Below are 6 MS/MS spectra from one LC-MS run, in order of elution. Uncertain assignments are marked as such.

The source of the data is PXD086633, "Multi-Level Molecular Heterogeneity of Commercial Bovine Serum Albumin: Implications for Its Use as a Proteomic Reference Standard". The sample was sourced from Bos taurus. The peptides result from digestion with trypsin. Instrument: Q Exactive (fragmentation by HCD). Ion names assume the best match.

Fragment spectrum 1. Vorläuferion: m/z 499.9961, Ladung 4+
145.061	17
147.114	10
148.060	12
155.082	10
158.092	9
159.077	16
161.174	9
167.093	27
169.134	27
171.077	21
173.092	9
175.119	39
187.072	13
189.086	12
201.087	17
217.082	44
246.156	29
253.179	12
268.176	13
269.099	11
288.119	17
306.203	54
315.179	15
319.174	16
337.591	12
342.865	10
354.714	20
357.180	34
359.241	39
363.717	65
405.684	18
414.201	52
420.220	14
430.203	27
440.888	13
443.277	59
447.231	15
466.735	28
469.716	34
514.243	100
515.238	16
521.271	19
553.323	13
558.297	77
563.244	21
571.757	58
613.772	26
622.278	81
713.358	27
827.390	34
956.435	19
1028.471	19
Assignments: 175.119 y1 +R, 246.156 y2 +A, 359.241 y3 +L, 553.323 y4 +H[Carbamidomethyl], 713.358 y5 +C[Carbamidomethyl], 357.180 y5^2+, 827.390 y6 +N, 414.201 y6^2+, 956.435 y7 +E, 514.243 y8^2+ +A, 571.757 y9^2+ +D, 622.278 y10^2+ +T, 430.203 b4, 558.297 b5 +K, 521.271 b10^2+, 158.092 y1-NH3, 405.684 y6-NH3^2+, 469.716 y7-H2O^2+, 563.244 y9-NH3^2+, 613.772 y10-NH3^2+, 319.174 b6-H2O^2+, 145.061 a2, 159.077 int. GT, 173.092 int. AE-CO, 187.072 int. DA, 189.086 int. TD-CO, 201.087 int. AE, 217.082 int. TD, 288.119 int. TDA, 315.179 int. GTR
Candidate peptides:
#1 DGTRKPVTDAENC[Carbamidomethyl]H[Carbamidomethyl]LAR	0.90
Matched intensity: 66% | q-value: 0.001 | Order taken from the database: D1-R4, P6-V7

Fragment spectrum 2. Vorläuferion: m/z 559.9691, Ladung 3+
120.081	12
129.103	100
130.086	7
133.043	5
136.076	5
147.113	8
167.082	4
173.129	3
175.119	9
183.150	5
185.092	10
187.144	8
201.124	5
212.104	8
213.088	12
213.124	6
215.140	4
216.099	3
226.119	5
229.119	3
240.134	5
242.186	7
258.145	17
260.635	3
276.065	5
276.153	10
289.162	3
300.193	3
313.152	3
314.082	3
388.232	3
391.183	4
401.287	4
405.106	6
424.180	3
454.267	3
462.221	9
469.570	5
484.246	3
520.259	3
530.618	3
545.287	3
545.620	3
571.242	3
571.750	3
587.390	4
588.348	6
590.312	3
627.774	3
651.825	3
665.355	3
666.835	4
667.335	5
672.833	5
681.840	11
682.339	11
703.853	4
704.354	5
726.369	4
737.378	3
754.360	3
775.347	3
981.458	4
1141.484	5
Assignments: -
Candidate peptides: no reliable match

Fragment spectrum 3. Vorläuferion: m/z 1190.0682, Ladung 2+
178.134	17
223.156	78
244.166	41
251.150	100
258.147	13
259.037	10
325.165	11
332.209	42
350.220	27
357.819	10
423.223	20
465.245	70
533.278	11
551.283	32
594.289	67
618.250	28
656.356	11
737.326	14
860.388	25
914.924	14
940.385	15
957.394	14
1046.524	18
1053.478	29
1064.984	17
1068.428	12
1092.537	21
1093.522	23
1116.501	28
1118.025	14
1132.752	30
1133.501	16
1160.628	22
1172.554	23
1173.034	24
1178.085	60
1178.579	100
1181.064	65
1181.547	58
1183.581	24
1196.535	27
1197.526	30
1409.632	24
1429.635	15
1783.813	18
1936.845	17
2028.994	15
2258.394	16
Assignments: 423.223 y3 +FEK, 551.283 y4 +Q, 940.385 y7 +NC[Carbamidomethyl]D, 1068.428 y8 +Q, 1196.535 y9 +K, 1064.984 y17^2+, 251.150 b2 +HL, 350.220 b3 +V, 465.245 b4 +D, 618.250 b5 +E[Cation:Al], 957.394 b8 +PQN, 1183.581 b10 +LI, 914.924 b15^2+, 258.147 y2-H2O, 533.278 y4-H2O, 332.209 b3-H2O, 1053.478 b9-NH3, 223.156 a2, 1181.064 p-H2O^2+, 1181.547 p-NH3^2+
Candidate peptides:
#1 HLVDEPQNLIKQNC[Carbamidomethyl]DQFEK and an aluminium ion in place of three protons (+23.958 Da), position not fixed by the fragments	0.90

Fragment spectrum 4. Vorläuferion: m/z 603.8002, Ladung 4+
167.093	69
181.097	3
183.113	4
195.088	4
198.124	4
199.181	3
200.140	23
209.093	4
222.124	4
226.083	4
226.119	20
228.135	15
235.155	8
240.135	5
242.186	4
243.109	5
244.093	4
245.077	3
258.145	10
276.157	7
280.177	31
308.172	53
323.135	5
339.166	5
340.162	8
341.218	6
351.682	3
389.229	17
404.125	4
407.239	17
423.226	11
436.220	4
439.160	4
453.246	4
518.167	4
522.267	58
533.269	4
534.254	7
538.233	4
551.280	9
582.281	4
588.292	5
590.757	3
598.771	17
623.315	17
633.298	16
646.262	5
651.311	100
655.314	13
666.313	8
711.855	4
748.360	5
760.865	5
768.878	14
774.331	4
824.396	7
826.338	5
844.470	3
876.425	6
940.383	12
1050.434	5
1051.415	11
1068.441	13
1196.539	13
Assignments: 276.157 y2 +EK, 423.226 y3 +F, 551.280 y4 +Q, 666.313 y5 +D, 826.338 y6 +C[Carbamidomethyl], 940.383 y7 +N, 1068.441 y8 +Q, 1196.539 y9 +K, 598.771 y9^2+, 655.314 y10^2+ +I, 711.855 y11^2+ +L, 768.878 y12^2+ +N, 308.172 b2 +H[Carbamidomethyl]L, 407.239 b3 +V, 522.267 b4 +D, 651.311 b5 +E, 748.360 b6 +P, 876.425 b7 +Q, 258.145 y2-H2O, 533.269 y4-H2O, 534.254 y4-NH3, 1050.434 y8-H2O, 1051.415 y8-NH3, 824.396 y13-NH3^2+, 389.229 b3-H2O, 633.298 b5-H2O, 167.093 a1, 280.177 a2, 623.315 a5, 198.124 int. PQ-CO, 200.140 int. NL-CO, 226.119 int. PQ, 228.135 int. NL, 242.186 int. IK, 243.109 int. QN, 244.093 int. DQ, 245.077 int. DE, 340.162 int. PQN, 341.218 int. NLI, 404.125 int. C[Carbamidomethyl]DQ, 453.246 int. PQNL, 518.167 int. QNC[Carbamidomethyl]D
Candidate peptides:
#1 H[Carbamidomethyl]LVDEPQNLIKQNC[Carbamidomethyl]DQFEK	0.60
#2 [Carbamidomethyl]-HLVDEPQNLIKQNC[Carbamidomethyl]DQFEK	0.30

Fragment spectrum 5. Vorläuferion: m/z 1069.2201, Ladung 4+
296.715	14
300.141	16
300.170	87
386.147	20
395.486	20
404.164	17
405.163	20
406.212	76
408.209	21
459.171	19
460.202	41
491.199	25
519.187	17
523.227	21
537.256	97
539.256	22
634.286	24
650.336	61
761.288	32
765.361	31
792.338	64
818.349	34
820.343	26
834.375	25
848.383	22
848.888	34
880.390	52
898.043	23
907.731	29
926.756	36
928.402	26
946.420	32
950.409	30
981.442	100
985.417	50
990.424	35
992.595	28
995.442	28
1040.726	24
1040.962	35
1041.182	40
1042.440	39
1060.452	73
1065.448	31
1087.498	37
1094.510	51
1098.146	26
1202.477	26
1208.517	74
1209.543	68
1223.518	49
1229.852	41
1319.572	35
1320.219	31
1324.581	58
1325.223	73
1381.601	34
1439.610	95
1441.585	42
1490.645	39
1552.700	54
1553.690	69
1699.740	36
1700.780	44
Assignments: 406.212 y3 +C[Carbamidomethyl]VK, 537.256 y4 +M, 650.336 y5 +I, 765.361 y6 +D, 880.390 y7 +D, 981.442 y8 +T, 1094.510 y9 +L, 1209.543 y10 +D, 1324.581 y11 +D, 1439.610 y12 +D, 1552.700 y13 +L, 1699.740 y14 +F, 300.170 b2 +IW, 460.202 b3 +C[Carbamidomethyl], 818.349 b6 +KDD, 946.420 b7 +Q, 1060.452 b8 +N, 1381.601 b11 +PHS, 848.383 b14^2+ +SNI, 928.402 b15^2+ +C[Carbamidomethyl], 985.417 b16^2+ +N, 539.256 y9-NH3^2+, 1042.440 b8-H2O, 405.163 int. IMC[Carbamidomethyl], 459.171 int. LDDD, 519.187 int. C[Carbamidomethyl]KDD, 523.227 int. PHSSN, 848.888 b14^2+ 13C
Candidate peptides:
#1 IWC[Carbamidomethyl]KDDQNPHSSNIC[Carbamidomethyl]NISC[Carbamidomethyl]DKFLDDDLTDDIMC[Carbamidomethyl]VK as its M+2 isotope	0.90
#2 IWC[Carbamidomethyl]KDDQNPHSSNIC[Carbamidomethyl]N[Deamidated]ISC[Carbamidomethyl]DKFLDDDLTDDIMC[Carbamidomethyl]VK as its M+1 isotope	0.05
#3 IWC[Carbamidomethyl]KDDQNPHSSN[Deamidated]IC[Carbamidomethyl]NISC[Carbamidomethyl]DKFLDDDLTDDIMC[Carbamidomethyl]VK as its M+1 isotope	0.05
Matched intensity: 52% | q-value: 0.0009 | Order taken from the database: I1-W2, K4-D6, P9-S11, S12-I14, I17-K21, C33-K35

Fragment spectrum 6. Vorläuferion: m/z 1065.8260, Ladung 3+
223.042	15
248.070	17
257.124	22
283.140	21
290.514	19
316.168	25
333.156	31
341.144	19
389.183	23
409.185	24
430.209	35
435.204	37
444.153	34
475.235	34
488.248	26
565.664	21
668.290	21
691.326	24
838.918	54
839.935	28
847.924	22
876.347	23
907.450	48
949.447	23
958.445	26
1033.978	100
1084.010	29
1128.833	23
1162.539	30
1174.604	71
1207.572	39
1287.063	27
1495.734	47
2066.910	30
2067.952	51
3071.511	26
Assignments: 435.204 y4, 949.447 y8, 1174.604 y10 +PK, 1495.734 y13 +SSF, 2066.910 y18, 1033.978 y18^2+, 475.235 b5, 691.326 b7-H2O, 257.124 int. AAN, 333.156 int. ANF, 409.185 int. NFF, 444.153 int. PC[Carbamidomethyl]AD
Candidate peptides:
#1 AAANFFSASC[Carbamidomethyl]VPC[Carbamidomethyl]ADQSSFPKLC[Carbamidomethyl]QLC[Carbamidomethyl]AGK as its M+3 isotope	0.60